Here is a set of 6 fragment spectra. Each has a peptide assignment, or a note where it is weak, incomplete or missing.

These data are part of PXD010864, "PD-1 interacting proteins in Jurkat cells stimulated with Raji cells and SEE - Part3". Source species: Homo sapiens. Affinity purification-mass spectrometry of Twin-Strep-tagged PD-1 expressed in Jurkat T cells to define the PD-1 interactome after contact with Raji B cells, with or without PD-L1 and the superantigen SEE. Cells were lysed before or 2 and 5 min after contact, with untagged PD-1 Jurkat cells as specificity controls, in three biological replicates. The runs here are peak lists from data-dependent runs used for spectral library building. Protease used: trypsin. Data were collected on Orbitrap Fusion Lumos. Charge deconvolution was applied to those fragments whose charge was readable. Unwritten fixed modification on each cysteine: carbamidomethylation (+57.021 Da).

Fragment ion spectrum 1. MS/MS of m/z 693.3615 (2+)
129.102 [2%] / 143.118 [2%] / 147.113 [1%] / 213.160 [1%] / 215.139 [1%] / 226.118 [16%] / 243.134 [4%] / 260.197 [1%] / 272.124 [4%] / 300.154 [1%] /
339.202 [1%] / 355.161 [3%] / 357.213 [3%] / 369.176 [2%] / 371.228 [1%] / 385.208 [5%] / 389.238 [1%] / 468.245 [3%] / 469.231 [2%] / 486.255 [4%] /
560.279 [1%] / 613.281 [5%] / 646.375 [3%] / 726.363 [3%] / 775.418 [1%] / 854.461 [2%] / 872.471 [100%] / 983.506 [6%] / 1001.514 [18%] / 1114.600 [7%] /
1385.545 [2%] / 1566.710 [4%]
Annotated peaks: y1-H2O 129.102, y1 147.113, int(VL) 213.160, int(LE-CO) 215.139, int(LE) 243.134, y2 260.197, b3 272.124, a4 357.213, y3-H2O 371.228, b4 385.208, y3 389.238, int(LEPE) 469.231, int(PEGTVE) 613.281, y6 646.375, y7 775.418, y8-H2O 854.461, y8 872.471, y9-H2O 983.506, y9 1001.514, y10 1114.600
First choice: GS[+27.9949]VLEPEGTVEIK
Estimated probability: 55%
Next best: [+27.9949]-GSVLEPEGTVEIK (35%)

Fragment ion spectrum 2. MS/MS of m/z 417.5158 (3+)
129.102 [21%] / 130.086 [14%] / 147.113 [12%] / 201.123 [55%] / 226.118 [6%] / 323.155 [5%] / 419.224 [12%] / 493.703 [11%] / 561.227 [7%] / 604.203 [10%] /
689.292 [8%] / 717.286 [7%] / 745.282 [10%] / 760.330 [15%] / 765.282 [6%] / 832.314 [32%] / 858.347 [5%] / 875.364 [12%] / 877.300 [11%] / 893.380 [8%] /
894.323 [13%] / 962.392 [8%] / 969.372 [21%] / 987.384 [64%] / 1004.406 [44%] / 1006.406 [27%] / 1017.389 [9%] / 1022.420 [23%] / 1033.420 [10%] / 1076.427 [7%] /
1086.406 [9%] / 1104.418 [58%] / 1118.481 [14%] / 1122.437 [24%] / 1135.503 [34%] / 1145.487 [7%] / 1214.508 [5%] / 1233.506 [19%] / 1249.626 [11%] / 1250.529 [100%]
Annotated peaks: no assignments
First choice: no peptide assigned

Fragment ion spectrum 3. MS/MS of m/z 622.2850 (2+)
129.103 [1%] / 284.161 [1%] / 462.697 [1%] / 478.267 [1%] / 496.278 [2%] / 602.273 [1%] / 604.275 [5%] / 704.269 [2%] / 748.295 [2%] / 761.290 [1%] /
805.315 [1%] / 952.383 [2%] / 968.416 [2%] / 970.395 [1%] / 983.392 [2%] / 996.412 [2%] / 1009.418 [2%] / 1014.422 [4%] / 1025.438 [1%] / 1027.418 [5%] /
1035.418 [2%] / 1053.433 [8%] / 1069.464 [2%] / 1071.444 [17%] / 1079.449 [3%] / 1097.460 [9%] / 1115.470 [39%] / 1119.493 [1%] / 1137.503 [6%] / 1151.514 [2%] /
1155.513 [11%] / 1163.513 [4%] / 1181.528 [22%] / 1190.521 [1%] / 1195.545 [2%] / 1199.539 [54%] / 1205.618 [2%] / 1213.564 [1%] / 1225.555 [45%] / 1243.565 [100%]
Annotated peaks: y1-H2O 129.103, b3-H2O 284.161, y8-H2O++ 462.697, y4-H2O 478.267, y4 496.278, b7 748.295, a9 968.416, b9 996.412, a10 1069.464, b10-H2O 1079.449, b10 1097.460, p 1243.565
First choice: STLVGHDTFTK + a calcium ion in place of two protons (+37.947 Da) (site open)
Estimated probability: 40%
Next best: anything else (60%)

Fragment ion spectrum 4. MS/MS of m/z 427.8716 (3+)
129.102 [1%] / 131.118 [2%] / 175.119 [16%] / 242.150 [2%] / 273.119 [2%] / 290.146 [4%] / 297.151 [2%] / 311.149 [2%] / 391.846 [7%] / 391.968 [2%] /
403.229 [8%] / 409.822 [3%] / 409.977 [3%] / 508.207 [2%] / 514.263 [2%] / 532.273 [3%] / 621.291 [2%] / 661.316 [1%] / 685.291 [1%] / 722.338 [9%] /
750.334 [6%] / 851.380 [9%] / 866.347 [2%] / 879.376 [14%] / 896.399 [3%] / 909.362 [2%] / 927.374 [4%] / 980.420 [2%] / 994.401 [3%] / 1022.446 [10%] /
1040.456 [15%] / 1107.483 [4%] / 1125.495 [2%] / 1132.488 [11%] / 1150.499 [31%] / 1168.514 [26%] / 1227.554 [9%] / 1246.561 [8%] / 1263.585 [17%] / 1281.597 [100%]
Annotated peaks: y1 175.119, b2 242.150, y2-NH3 273.119, y2 290.146, y3 403.229, int(QLVE[+37.9469]) 508.207, y4-H2O 514.263, y4 532.273, b5 621.291, y5 661.316, a6 722.338, b6 750.334, a7 851.380, b7 879.376, y7-H2O 909.362, y7 927.374, y8-H2O 1022.446, y8 1040.456, b9 1107.483, y9-H2O 1150.499, y9 1168.514, p 1281.597
First choice: IQLVEEELDR + a calcium ion in place of two protons (+37.947 Da) (site open)
Estimated probability: 90%

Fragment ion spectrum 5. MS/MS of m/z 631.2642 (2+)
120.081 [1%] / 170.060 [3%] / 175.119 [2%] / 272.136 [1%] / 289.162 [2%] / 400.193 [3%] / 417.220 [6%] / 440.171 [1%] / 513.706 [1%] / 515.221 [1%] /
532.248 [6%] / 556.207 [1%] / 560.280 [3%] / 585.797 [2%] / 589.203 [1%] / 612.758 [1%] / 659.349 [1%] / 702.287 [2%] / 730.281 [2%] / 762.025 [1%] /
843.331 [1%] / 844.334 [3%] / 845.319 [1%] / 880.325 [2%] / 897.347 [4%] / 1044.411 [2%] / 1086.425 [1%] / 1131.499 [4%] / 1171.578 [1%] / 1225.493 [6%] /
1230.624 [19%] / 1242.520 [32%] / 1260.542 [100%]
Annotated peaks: immonium F 120.081, y1 175.119, y2-NH3 272.136, y2 289.162, y3-NH3 400.193, y3 417.220, y4-NH3 515.221, y4 532.248, a6 702.287, b6 730.281
First choice: EAFNMIDQNR plus an aluminium ion in place of three protons (+23.958 Da), site not determined
Estimated probability: 40%
Next best: anything else (60%)

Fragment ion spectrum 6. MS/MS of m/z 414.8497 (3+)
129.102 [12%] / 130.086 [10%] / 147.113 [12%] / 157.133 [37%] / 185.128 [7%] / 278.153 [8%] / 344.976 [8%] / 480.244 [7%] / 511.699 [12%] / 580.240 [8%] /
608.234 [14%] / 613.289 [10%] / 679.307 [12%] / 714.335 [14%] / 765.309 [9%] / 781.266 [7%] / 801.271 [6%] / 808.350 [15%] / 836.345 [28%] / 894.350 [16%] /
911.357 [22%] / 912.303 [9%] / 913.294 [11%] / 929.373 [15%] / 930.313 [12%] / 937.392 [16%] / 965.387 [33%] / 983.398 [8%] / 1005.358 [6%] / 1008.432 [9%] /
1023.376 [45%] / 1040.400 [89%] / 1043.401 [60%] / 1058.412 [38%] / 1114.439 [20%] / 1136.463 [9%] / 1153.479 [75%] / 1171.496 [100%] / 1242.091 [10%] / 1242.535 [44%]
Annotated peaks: y1-H2O 129.102, y1-NH3 130.086, y1 147.113, a2 157.133, b2 185.128, y2 278.153, a5 580.240, b5 608.234, a7 808.350, b7 836.345, a8 937.392, b8 965.387, y8-H2O 1040.400, y8 1058.412, y9-H2O 1153.479, y9 1171.496, p 1242.535
First choice: ALEQQVEEMK with a calcium ion in place of two protons (+37.947 Da); the site is not settled
Estimated probability: 90%